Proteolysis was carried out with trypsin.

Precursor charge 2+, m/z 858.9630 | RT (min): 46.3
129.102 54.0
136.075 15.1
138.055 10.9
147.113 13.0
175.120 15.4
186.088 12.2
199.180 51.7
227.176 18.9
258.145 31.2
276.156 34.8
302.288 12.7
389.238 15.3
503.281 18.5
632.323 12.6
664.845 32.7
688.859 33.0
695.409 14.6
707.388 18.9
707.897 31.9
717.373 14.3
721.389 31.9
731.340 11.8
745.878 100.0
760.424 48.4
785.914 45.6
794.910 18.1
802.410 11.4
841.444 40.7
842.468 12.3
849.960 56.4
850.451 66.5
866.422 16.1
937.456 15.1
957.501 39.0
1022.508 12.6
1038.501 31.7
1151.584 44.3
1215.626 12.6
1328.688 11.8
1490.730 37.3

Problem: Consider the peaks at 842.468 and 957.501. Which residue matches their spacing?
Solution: The step is 115.033; aspartate (D) has residue mass 115.027 and matches it.

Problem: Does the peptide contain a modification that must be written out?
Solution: The answer is no.

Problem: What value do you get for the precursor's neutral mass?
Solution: The m/z less the proton mass (1.00728), all multiplied by 2, is 1715.911 Da.

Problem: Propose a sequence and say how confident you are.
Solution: LLGGPKEFDKENIEK (near certain, 99%)

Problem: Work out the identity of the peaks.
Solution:
147.11  y1
276.16  y2
389.24  y3
503.28  y4
632.32  y5
760.42  y6
1022.51  y8
688.86  y11(2+)
717.37  y12(2+)
1490.73  y13
745.88  y13(2+)
802.41  y14(2+)
227.18  b2
695.41  b7
842.47  b8
957.50  b9
1328.69  b12
664.85  b12(2+)
721.39  b13(2+)
785.91  b14(2+)
129.10  y1-18
258.15  y2-18
199.18  a2
849.96  precursor-18(2+)
850.45  precursor-17(2+)

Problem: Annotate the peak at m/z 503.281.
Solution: The ion at m/z 503.281 is y4, corresponding to the last 4 residues (NIEK), charge 1+.

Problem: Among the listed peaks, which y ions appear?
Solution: y1, y2, y3, y4, y5, y6, y8, y11, y12, y13 and y14.

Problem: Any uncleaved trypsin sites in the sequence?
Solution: Count: 2. Location: after K6 and K10.

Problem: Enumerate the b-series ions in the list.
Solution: b2, b7, b8, b9, b12, b13 and b14.